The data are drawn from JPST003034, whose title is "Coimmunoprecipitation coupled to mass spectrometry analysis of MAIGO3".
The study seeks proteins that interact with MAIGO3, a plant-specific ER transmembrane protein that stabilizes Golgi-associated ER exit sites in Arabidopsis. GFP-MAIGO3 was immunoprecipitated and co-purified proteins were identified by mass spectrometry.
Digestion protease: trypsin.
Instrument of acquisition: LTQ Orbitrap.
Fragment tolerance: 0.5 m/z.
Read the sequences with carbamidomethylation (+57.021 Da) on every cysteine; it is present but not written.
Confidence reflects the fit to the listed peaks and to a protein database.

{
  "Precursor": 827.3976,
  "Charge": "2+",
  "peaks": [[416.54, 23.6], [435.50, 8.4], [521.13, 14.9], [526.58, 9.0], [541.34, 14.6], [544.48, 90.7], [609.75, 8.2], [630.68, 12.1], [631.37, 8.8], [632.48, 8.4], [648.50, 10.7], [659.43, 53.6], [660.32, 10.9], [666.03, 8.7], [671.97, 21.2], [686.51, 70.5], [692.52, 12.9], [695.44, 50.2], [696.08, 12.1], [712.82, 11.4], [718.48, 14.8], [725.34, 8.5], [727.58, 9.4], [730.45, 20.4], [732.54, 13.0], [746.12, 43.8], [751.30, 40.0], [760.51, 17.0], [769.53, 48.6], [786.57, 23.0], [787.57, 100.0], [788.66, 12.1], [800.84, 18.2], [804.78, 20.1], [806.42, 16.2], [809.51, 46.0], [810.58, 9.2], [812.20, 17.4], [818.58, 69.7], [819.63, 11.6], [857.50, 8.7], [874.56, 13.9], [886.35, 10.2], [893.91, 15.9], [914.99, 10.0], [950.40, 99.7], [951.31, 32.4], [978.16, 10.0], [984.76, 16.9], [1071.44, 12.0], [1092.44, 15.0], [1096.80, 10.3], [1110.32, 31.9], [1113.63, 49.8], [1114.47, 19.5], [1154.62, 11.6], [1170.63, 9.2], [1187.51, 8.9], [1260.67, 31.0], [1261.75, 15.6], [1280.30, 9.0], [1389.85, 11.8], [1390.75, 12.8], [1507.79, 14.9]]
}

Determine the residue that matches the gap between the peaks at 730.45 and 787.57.
Gap 57.12: glycine (G), residue mass 57.02.

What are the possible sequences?
YTEFYYGADQLRK
Assignment confidence: 0.99
Also possible: none

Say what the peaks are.
m/z 787.57: y7
m/z 950.40: y8
m/z 544.48: y4
m/z 686.51: b5-H2O or y11-H2O^2
m/z 818.58: precursor-H2O^2
m/z 659.43: y5
m/z 695.44: y11^2
m/z 1113.63: y9
m/z 746.12: y12^2
m/z 951.31: y8+i
m/z 1110.32: b9
m/z 1260.67: y10
m/z 416.54: y3
m/z 730.45: y6
m/z 1114.47: y9+i
m/z 1261.75: y10+i
m/z 1092.44: b9-H2O
m/z 1507.79: b12
m/z 541.34: b4
m/z 1390.75: y11+i
m/z 788.66: y7+i
m/z 1389.85: y11
m/z 660.32: y5+i

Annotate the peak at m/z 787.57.
At m/z 787.57 the ion is y7, which denotes the last 7 residues (GADQLRK), charge 1+.

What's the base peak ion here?
m/z 787.57 is assigned as y7, that is, the last 7 residues (GADQLRK), charge 1+.

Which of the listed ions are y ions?
y3, y4, y5, y6, y7, y8, y9, y10, y11 and y12.